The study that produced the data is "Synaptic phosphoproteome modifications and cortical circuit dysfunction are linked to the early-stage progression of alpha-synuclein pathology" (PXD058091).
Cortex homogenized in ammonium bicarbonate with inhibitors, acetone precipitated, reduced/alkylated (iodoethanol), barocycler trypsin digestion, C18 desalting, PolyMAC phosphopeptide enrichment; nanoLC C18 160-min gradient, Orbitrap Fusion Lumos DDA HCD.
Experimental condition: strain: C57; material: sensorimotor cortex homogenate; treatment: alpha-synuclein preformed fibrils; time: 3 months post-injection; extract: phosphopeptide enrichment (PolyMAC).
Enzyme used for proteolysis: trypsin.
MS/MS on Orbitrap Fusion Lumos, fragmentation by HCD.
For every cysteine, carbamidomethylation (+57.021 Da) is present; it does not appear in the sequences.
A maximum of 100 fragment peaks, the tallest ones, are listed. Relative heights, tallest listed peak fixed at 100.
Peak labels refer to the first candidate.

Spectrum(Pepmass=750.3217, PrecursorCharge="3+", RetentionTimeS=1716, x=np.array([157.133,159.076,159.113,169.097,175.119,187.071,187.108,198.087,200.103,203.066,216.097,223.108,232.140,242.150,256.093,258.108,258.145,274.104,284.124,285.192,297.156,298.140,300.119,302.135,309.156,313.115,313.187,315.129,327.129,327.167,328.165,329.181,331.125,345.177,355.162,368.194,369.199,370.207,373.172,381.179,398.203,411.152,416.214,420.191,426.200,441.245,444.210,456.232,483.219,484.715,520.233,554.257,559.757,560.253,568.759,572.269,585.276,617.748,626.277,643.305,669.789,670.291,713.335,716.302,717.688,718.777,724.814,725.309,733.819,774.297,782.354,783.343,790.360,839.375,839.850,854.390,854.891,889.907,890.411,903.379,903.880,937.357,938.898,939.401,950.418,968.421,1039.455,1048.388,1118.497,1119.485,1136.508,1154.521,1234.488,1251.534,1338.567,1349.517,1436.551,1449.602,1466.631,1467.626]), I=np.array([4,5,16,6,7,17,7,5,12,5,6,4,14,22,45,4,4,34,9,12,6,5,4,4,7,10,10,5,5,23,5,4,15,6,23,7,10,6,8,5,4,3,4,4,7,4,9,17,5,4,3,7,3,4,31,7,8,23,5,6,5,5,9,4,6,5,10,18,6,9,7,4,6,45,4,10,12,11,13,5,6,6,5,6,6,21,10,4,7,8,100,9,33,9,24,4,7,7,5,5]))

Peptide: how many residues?
Length: 22 residues.

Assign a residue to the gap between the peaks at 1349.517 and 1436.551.
A residue mass of 87.032, that of serine (S), matches the observed gap of 87.034.

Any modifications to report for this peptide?
Yes. The peptide carries the following: phosphorylation on S16.

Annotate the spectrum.
y1 +R 175.12, y2 +G 232.14, y3 +H 369.20, y4 +S 456.23, y5 +E 585.28, y6 +Q 713.34, y8 +GS[Phospho] 937.36, y11 +PAE 1234.49, y11^2 617.75, y12 +D 1349.52, y13 +S 1436.55, y13^2 718.78, y17^2 903.38, y18^2 +A 938.90, b2 +AD 187.07, b3 +S 274.10, b4 +V 373.17, b5 +A 444.21, b7 +GA 572.27, y7-H3PO4 782.35, y8-H3PO4 839.38, y8-H3PO4^2 420.19, y9-H3PO4 968.42, y9-H2O 1048.39, y9-H3PO4^2 484.72, y10-H3PO4 1039.46, y10-H3PO4^2 520.23, y11-H3PO4 1136.51, y11-H3PO4^2 568.76, y12-H3PO4 1251.53, y12-H3PO4^2 626.28, y13-H3PO4 1338.57, y13-H3PO4^2 669.79, y14-H3PO4 1466.63, y14-H3PO4^2 733.82, y14-NH3^2 774.30, y15-H3PO4^2 790.36, y17-H3PO4^2 854.39, y18-H3PO4^2 889.91, b3-H2O 256.09, b4-H2O 355.16, b5-H2O 426.20, b6-H2O 483.22, b7-H2O 554.26, a2 159.08, a4 345.18, a5 416.21, SV-CO internal 159.11, PA internal 169.10, SV internal 187.11, QS-H2O internal 198.09, AGA internal 200.10, DS internal 203.07, QS internal 216.10, IQ internal 242.15, QE internal 258.11, SVA internal 258.15, DPA internal 284.12, PAE internal 298.14, SDP internal 300.12, DSV internal 302.14, QSD-H2O internal 313.12, AIQ internal 313.19, IQS internal 329.18, QSD internal 331.13, GAIQ internal 370.21, y13-H3PO4^2 isotope 670.29, y17-H3PO4^2 isotope 854.89, y18-H3PO4^2 isotope 890.41, y17^2 isotope 903.88, y18^2 isotope 939.40, y14-H3PO4 isotope 1467.63

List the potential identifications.
ADSVAGAIQSDPAEGS[Phospho]QESHGR, 99%

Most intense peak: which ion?
Ion: y11-H3PO4. m/z: 1136.508. Corresponds to the last 11 residues (PAEGSQESHGR), charge 1+ after loss of phosphoric acid.